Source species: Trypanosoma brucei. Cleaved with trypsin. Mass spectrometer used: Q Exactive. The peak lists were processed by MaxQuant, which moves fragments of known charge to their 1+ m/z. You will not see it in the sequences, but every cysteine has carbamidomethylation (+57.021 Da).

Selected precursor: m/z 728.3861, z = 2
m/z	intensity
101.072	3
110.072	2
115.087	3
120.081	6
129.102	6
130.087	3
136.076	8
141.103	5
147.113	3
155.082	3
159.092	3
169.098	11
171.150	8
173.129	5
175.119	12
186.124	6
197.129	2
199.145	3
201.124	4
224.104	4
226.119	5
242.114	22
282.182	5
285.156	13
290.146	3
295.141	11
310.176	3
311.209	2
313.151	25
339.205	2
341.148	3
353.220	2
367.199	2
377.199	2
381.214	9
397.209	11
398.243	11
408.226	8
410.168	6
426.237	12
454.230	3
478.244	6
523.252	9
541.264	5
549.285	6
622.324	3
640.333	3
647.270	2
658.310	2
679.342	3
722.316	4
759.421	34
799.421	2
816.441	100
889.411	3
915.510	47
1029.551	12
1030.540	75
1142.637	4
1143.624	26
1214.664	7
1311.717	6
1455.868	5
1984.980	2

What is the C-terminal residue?
R, that is, arginine.

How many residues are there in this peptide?
15 residues in total.

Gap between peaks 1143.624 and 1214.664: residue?
The step is 71.040; alanine (A) has residue mass 71.037 and matches it.

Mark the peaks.
- 141.103: int. PA-CO
- 155.082: int. GP
- 169.098: int. PA
- 175.119: y1
- 224.104: b3-H2O
- 226.119: int. GPA
- 242.114: b3
- 282.182: int. PAL
- 285.156: a4
- 295.141: b4-H2O
- 313.151: b4
- 339.205: int. GPAL
- 377.199: y3
- 397.209: int. PALN(deam)
- 398.243: a5
- 408.226: b5-H2O
- 426.237: b5
- 478.244: y4
- 523.252: b6-H2O
- 541.264: b6
- 549.285: y5
- 622.324: b7-H2O
- 640.333: b7
- 679.342: b8-H2O
- 759.421: y7
- 799.421: y8-NH3
- 816.441: y8
- 915.510: y9
- 1030.540: y10
- 1143.624: y11
- 1214.664: y12
- 1311.717: y13

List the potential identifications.
SGPALN(deam)VGPIATAMR, probability 99%

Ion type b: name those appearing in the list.
b3, b4, b5, b6 and b7.

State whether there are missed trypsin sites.
None were missed.

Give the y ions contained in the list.
y1, y3, y4, y5, y7, y8, y9, y10, y11, y12 and y13.